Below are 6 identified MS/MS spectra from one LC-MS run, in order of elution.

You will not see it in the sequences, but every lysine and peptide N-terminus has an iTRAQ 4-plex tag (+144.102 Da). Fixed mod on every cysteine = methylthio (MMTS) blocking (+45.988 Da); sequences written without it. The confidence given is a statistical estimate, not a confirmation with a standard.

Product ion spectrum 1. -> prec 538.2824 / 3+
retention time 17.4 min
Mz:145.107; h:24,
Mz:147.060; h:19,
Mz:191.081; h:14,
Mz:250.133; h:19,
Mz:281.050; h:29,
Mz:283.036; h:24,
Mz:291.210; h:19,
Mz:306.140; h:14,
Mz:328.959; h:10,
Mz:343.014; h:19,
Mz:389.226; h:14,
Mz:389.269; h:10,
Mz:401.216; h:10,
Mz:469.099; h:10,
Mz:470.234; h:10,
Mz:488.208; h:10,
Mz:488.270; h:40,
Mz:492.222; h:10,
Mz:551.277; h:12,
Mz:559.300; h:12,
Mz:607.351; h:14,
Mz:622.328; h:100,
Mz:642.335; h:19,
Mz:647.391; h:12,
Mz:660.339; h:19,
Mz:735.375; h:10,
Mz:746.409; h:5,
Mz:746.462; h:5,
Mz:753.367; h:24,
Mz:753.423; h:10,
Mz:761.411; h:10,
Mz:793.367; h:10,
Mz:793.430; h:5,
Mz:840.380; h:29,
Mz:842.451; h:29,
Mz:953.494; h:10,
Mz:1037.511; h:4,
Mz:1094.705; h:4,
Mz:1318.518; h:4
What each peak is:
551.277,y5
622.328,y6 +A
753.367,y7 +M
840.380,y8 +S
953.494,y9 +L
401.216,b4
488.270,b5 +S
559.300,b6 +A
660.339,b7 +T
1037.511,y10-NH3
470.234,b5-H2O
642.335,b7-H2O
842.451,b9-H2O
306.140,int(AYA)
145.107,tag ion
First choice: AGAGSATLSMAYAAAR
Certainty: confident
Alternatives: none found
Mods: only the fixed ones
Mass error: +5.8 ppm
Intensity explained: 55%
Protein match: malate dehydrogenase (COLO4_04683, A0A1R3KT32)

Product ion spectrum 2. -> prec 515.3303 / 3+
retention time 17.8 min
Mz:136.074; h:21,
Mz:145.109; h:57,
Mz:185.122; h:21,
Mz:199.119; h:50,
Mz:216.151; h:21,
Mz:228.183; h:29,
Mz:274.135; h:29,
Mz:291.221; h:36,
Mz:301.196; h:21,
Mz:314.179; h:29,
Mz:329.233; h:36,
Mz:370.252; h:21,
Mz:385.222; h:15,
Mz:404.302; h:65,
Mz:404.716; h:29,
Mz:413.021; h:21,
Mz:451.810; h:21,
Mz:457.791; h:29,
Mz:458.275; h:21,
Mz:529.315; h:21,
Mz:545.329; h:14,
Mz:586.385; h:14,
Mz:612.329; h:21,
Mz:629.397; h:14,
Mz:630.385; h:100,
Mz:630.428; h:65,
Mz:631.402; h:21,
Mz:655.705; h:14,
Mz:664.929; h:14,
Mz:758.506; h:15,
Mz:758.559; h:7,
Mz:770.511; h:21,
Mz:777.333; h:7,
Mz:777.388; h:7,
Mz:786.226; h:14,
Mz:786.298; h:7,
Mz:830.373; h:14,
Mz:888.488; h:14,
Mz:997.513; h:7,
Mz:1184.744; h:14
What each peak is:
291.221,y1 +K
404.302,y2 +L
630.385,y4 +PE
451.810,y5^2 +K
664.929,y9^2
216.151,b1 +A
329.233,b2 +L
458.275,b3 +E
529.315,b4 +A
457.791,b6^2 +LK
314.179,int(LEA)
145.109,tag ion
First choice: ALEALKPELK
Certainty: confident
Alternatives: none found
Mods: only the fixed ones
Mass error: -1.3 ppm
Intensity explained: 45%
Protein match: malate dehydrogenase (COLO4_04683, A0A1R3KT32)

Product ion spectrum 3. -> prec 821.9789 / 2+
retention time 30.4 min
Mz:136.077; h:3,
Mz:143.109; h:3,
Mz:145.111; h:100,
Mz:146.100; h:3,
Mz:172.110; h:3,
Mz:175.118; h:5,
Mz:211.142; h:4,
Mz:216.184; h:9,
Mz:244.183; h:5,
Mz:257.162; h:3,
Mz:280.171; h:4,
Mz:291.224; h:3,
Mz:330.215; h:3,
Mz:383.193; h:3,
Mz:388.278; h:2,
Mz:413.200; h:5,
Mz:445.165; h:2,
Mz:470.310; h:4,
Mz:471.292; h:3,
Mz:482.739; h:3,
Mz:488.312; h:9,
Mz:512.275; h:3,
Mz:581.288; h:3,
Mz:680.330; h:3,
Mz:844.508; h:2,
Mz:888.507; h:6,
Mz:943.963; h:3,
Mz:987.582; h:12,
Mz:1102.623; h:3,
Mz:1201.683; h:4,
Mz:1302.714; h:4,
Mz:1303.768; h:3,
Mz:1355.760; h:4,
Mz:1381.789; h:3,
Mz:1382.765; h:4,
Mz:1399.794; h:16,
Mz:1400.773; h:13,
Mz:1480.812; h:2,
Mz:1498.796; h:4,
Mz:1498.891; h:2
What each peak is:
175.118,y1 +R
488.312,y4 +LTV
888.507,y8
987.582,y9 +V
1102.623,y10 +D
1201.683,y11 +V
1302.714,y12 +T
1399.794,y13 +P
244.183,b1 +V
257.162,y2-NH3
470.310,y4-H2O
471.292,y4-NH3
1381.789,y13-H2O
1382.765,y13-NH3
216.184,a1
413.200,int(PTVD)
512.275,int(PTVDV)
145.111,tag ion
First choice: VPTVDVSVVDLTVR
Certainty: confident
Alternatives: none found
Mods: only the fixed ones
Mass error: +0.6 ppm
Intensity explained: 74%
Protein match: Glyceraldehyde-3-phosphate dehydrogenase (COLO4_23613, A0A1R3IFS6)

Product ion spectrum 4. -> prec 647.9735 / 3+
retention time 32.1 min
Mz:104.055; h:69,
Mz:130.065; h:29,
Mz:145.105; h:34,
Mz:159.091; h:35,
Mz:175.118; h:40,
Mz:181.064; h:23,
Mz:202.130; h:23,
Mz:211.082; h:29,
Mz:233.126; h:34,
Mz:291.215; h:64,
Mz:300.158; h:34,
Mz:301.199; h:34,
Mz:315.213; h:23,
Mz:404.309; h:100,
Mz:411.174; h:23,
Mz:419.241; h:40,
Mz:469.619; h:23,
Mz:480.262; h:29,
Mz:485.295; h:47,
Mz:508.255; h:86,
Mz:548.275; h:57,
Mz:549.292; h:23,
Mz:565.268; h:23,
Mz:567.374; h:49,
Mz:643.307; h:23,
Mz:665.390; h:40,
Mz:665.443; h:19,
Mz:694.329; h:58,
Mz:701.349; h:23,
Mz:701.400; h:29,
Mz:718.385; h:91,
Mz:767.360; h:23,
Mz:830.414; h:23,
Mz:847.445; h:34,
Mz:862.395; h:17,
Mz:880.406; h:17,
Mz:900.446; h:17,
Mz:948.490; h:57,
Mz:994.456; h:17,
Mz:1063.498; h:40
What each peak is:
175.118,y1 +R
419.241,y3 +ML
548.275,y4 +E
718.385,y6 +GL
847.445,y7 +E
948.490,y8 +T
1063.498,y9 +D
508.255,b3 +SFE
694.329,b4 +W
994.456,b7 +GQD
701.349,y6-NH3
830.414,y7-NH3
862.395,b6-NH3
480.262,a3
300.158,int(EGL)
104.055,M immonium
159.091,W immonium
First choice: SFEWGQDTEGLEMLR
Certainty: confident
Alternatives: none found
Mods: only the fixed ones
Mass error: -3.8 ppm
Intensity explained: 50%
Protein match: Dimeric alpha-beta barrel (COLO4_19307, A0A1R3J5T4)

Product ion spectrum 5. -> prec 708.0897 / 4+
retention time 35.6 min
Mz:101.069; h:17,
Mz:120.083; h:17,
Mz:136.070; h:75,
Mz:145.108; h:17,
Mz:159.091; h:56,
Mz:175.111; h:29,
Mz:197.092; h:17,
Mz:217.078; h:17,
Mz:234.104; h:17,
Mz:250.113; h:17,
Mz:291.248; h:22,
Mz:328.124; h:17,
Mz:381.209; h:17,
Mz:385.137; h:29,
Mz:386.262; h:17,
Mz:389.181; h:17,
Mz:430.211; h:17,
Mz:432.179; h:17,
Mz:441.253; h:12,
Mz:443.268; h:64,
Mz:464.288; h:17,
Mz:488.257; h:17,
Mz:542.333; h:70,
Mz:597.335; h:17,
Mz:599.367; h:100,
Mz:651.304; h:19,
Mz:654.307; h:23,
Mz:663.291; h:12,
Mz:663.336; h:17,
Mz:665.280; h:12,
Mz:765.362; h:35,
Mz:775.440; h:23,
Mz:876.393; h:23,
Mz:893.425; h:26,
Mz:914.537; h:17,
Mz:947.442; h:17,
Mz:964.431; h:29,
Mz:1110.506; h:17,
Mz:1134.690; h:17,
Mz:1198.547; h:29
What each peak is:
175.111,y1 +R
488.257,y4 +ANQ
651.304,y5 +Y
765.362,y6 +N
893.425,y7 +Q
964.431,y8 +A
1198.547,y10 +AY
654.307,y24^4
386.262,b3 +AAV
443.268,b4 +G
542.333,b5 +V
599.367,b6 +G
876.393,y7-NH3
947.442,y8-NH3
1110.506,y9-NH3
217.078,int(DT)
101.069,Q immonium
159.091,W immonium
145.108,tag ion
First choice: AAVGVGPM(+15.99)TWDDTVAAYAQNYANQR
Certainty: fairly confident
Alternatives: none found
Mods: oxidation on M8
Mass error: -0.5 ppm
Intensity explained: 59%
Protein match: Pathogenesis-related protein 1 (COLO4_17813, A0A1R3JBH6)

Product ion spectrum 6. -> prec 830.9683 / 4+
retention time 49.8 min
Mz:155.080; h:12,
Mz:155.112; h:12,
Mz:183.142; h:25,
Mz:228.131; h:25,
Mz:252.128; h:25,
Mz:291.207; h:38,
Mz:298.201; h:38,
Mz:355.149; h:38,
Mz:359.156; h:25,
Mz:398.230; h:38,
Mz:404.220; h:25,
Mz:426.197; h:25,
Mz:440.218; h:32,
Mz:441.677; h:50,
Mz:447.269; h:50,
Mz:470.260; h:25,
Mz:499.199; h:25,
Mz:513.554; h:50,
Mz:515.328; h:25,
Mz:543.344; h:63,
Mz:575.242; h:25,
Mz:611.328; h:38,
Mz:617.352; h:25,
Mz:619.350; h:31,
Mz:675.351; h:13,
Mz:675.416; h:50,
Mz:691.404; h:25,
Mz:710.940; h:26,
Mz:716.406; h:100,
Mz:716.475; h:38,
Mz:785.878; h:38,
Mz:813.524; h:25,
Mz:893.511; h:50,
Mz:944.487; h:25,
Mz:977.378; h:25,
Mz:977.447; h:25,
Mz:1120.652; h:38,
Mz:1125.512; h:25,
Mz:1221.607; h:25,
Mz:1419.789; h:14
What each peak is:
291.207,y1 +K
619.350,y4 +NVD
716.406,y5 +P
611.328,y10^2
675.351,y12^2 +GA
543.344,b4
893.511,b8
1120.652,b10 +LN
515.328,a4
228.131,int(GLG)
252.128,int(PPG)
426.197,int(PNVD)
First choice: EVGLPPGVLNILTGLGPEAGAPLASHPNVDK
Certainty: fairly confident
Alternatives: none found
Mods: only the fixed ones
Mass error: +1.7 ppm
Intensity explained: 36%
Protein match: aminobutyraldehyde dehydrogenase (COLO4_21444, A0A1R3IT77)

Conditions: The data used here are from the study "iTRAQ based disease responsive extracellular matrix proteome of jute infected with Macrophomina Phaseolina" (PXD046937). The sample was prepared from Corchorus olitorius. ECM proteins extracted with CaCl2 buffer from seedlings, acetone washed, trypsin digested, iTRAQ 4-plex labelled, pooled, SCX fractionated into 8 fractions, nanoLC-MS/MS on TripleTOF 6600 in IDA mode. Experimental condition: run type: fraction series; material: seedling extracellular matrix; extract: CaCl2-extracted cell wall proteins; itraq mix: uninfected control (114), Macrophomina phaseolina infected 24 h (115), 48 h (116), 96 h (117); fraction: SCX fraction 5. The sample was digested using trypsin. Measurements were performed with TripleTOF 6600 as the instrument.